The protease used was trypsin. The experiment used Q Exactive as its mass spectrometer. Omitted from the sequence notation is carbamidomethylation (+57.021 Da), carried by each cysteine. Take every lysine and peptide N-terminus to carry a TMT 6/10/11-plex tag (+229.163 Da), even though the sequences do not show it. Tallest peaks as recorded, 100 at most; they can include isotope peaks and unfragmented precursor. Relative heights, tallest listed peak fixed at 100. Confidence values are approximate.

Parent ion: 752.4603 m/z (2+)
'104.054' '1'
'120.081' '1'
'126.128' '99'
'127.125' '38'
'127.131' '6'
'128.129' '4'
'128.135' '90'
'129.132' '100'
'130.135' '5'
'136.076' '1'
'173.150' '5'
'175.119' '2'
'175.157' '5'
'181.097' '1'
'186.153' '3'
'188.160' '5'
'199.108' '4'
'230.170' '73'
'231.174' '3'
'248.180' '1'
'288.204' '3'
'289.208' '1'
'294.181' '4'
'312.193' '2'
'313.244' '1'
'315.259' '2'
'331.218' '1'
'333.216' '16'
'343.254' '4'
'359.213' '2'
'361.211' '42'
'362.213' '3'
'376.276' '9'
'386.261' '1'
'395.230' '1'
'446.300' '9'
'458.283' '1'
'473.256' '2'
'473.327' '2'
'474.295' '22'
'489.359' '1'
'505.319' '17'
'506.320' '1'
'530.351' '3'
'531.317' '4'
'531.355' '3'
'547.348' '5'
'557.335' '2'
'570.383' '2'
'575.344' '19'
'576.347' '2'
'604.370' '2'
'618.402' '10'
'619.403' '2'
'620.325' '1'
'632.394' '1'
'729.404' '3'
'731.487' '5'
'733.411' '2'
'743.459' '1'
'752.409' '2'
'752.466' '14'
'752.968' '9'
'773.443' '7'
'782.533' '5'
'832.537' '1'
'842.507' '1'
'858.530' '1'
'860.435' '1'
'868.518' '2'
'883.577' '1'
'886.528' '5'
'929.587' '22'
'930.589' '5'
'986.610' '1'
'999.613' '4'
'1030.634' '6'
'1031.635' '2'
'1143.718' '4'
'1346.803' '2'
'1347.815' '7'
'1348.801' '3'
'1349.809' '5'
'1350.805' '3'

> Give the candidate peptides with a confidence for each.
MITPTIIKE (secure, 99%)

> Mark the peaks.
505.319: y2+; 618.402: y3+; 731.487: y4+; 832.537: y5+; 929.587: y6+; 1030.634: y7+; 1143.718: y8+; 361.211: b1+; 474.295: b2+; 575.344: b3+; 773.443: b5+; 886.528: b6+; 999.613: b7+; 557.335: b3-H2O+; 868.518: b6-H2O+; 333.216: a1+; 446.300: a2+; 547.348: a3+; 858.530: a6+; 743.459: prec-H2O++; 752.466: prec++; 181.097: int(TP-H2O); 199.108: int(TP); 294.181: int(ITP-H2O); 312.193: int(ITP); 782.533: int(PTIIK); 104.054: imm M; 230.170: whole tag; 126.128: tag reporter; 127.125: tag reporter; 127.131: tag reporter; 128.129: tag reporter; 128.135: tag reporter; 129.132: tag reporter; 130.135: tag reporter; 231.174: whole tag iso1; 362.213: b1+ iso1; 506.320: y2+ iso1; 576.347: b3+ iso1; 619.403: y3+ iso1; 752.968: prec++ iso1; 930.589: y6+ iso1; 1031.635: y7+ iso1
Another precursor seems to contribute: NEFLLSPPK [z=2] - 376.276: y1+; 473.256: b2+; 473.327: y2+; 570.383: y3+; 620.325: b3+; 733.411: b4+; 883.577: y6+